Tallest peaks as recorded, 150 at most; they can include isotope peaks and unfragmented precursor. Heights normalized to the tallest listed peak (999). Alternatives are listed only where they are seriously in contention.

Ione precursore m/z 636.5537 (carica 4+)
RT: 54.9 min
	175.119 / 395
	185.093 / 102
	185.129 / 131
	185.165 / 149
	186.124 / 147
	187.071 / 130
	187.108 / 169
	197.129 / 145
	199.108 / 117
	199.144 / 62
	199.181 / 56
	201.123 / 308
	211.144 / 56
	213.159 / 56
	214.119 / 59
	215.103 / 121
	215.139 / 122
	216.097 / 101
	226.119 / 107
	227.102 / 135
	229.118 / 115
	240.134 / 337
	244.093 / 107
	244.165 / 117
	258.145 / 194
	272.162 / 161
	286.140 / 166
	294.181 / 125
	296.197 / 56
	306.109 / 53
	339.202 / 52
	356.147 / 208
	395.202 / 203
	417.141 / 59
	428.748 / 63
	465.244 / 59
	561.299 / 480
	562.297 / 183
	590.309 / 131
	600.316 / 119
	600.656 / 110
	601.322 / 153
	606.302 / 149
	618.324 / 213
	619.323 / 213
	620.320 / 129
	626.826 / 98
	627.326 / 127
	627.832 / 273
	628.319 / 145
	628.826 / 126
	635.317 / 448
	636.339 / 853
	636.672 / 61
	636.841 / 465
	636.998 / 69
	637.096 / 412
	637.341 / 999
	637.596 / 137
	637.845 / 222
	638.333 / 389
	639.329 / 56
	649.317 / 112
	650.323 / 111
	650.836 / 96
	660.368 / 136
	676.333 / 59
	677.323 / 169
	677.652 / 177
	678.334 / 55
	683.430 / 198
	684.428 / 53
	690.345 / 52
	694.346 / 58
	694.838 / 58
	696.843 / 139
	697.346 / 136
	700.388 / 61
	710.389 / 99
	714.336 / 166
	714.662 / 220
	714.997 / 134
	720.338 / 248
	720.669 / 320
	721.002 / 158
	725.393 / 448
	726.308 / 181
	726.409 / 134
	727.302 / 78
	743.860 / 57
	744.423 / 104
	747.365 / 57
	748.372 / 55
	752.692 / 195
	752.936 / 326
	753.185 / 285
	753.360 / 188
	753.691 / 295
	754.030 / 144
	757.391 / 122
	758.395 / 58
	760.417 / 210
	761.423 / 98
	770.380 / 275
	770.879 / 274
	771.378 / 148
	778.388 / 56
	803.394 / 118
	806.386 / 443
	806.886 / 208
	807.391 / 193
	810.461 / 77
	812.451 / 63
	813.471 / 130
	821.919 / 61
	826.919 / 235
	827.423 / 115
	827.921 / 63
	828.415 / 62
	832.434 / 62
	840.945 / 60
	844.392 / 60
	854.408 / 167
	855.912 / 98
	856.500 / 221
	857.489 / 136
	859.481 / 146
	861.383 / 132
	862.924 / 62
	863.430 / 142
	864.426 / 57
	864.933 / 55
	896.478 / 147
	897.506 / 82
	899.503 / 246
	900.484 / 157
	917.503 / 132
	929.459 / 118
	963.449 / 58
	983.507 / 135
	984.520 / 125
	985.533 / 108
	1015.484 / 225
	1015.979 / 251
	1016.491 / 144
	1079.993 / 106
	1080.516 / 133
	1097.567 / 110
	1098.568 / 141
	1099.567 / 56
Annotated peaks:
mz,ion
806.386,y14++
175.119,y1
720.669,y18+++ iso1
753.691,y19+++ iso1
1015.979,y17++ iso1
720.338,y18+++
1015.484,y17++
806.886,y14++ iso1
395.202,y3
258.145,a3
807.391,y14++ iso2
753.360,y19+++
726.308,y6
677.652,y17+++ iso1
677.323,y17+++
854.408,y7
286.140,b3
721.002,y18+++ iso2
754.030,y19+++ iso2
187.071,b2
649.317,y11++
1079.993,y18++
862.924,y15++
963.449,y16-NH3++
Hits: {"ADVVESW[Dioxidation]IGEKENSLKTDDYGR": "85%"}
Mods: dioxidation on W7; Backbone bonds with an ion: 11 of 21; Precursor neutral mass: 2542.186 Da

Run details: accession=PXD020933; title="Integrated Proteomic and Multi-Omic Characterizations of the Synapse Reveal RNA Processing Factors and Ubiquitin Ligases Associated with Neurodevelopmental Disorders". The study covers Homo sapiens and Mus musculus. The sample: strain: hiPSC-derived induced neurons; material: induced neurons; time: 3 weeks; extract: postsynaptic density fraction. Digestion enzyme: trypsin. Which instrument and fragmentation? Q Exactive and HCD.